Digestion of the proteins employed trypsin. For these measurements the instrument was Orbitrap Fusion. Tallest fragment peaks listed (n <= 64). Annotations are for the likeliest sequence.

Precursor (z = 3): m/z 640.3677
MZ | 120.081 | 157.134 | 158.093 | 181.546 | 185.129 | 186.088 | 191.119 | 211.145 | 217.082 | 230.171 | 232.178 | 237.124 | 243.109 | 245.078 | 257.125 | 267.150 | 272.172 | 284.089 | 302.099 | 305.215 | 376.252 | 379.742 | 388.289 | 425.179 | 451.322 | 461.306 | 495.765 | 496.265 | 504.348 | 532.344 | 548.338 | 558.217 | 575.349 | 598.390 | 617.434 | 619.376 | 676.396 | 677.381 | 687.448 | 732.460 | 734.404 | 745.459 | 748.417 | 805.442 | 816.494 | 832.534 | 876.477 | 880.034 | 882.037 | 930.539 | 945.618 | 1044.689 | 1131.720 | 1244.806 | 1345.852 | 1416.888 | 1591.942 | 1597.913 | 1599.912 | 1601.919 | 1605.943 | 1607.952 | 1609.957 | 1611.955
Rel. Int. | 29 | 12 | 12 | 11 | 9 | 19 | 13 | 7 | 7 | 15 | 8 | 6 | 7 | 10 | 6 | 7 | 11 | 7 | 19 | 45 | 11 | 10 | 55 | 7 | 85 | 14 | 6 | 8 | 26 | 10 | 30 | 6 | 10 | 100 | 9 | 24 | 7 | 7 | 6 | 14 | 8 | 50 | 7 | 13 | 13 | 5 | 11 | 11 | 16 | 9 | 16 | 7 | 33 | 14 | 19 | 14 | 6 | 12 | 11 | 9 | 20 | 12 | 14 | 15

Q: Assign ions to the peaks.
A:
mz,ion
120.081,imm. F
157.134,a2
185.129,b2
243.109,internal GAN
257.125,internal ANA
284.089,internal DEG-H2O
302.099,internal DEG
305.215,cleaved tag
451.322,y1
598.390,y2
617.434,b3
619.376,internal AK(tmtpro)D
677.381,internal K(tmtpro)DE
732.460,b4
734.404,internal K(tmtpro)DEG
745.459,y3
748.417,internal AK(tmtpro)DE
816.494,y4
930.539,y5

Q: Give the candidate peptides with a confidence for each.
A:
1. IAK(tmtpro)DEGANAFFK(tmtpro)	very high

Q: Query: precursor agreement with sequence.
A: The calculated m/z comes out at 640.3676, for an error of +0.2 ppm.